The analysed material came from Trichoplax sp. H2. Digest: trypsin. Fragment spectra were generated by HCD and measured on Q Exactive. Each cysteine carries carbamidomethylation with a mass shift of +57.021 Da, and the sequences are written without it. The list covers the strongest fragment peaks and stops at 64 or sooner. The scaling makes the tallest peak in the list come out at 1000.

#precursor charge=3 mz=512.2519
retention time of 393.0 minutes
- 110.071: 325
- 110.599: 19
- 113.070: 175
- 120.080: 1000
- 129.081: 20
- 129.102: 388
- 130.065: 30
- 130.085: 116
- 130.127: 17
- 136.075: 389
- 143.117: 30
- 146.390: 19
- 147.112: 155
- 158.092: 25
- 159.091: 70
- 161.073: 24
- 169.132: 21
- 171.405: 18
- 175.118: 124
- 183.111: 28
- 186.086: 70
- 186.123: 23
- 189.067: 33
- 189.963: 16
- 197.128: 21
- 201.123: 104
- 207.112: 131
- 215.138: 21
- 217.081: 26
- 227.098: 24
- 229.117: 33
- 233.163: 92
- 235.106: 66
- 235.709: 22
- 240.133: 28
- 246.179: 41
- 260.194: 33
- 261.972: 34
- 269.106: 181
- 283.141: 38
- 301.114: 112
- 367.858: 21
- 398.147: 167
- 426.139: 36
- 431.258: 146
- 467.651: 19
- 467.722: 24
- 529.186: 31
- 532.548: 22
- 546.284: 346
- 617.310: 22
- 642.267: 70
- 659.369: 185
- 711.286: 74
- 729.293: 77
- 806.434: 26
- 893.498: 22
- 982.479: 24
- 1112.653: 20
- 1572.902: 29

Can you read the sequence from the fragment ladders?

The precursor, m/z 512.2519 with charge state 3+, has neutral mass 1533.734 Da.

y series | from C-terminus | start H2O + H+ (19.018):
y1 147.112: +128.094 = K
y2 246.179: +99.067 = V
y4 431.258: +185.079 = a gap that could be A + N, or G + Q
y5 546.284: +115.026 = D
y6 659.369: +113.085 = L/I
y7 806.434: +147.065 = F
From the last y ion to the intact peptide (MH+): 728.31 = unidentified residues

b series from the N-terminal end, starting value H+ (1.007):
b2 269.106: +268.099 = a gap that could be H + M
b3 398.147: +129.041 = E
b4 529.186: +131.039 = M
b5 642.267: +113.081 = L/I

Between the cleavages of b 642.267 and y 806.434, by the precursor mass: 87.05 = S

Together the steps give <268.099>EMLSFLD<185.079>VK, with each open stretch written as its mass. Any L could be I.

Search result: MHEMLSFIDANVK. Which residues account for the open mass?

Gap 268.099 -> MH (268.099)
Gap 185.079 -> AN (185.080)
Whole peptide: calculated 1533.732 Da, measured 1533.734.

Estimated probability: 0.99
Ion assignments: immonium H at 110.071; immonium F at 120.080; y1-H2O at 129.102; y1-NH3 at 130.085; y1 at 147.112; AN-CO internal at 158.092; LS-H2O internal at 183.111; AN internal at 186.086; LS internal at 201.123; SF-CO internal at 207.112; ID internal at 229.117; SF internal at 235.106; y2 at 246.179; b2 at 269.106; DAN internal at 301.114; b3 at 398.147; y4 at 431.258; b4 at 529.186; y5 at 546.284; b5 at 642.267; y6 at 659.369; b6-H2O at 711.286; y7 at 806.434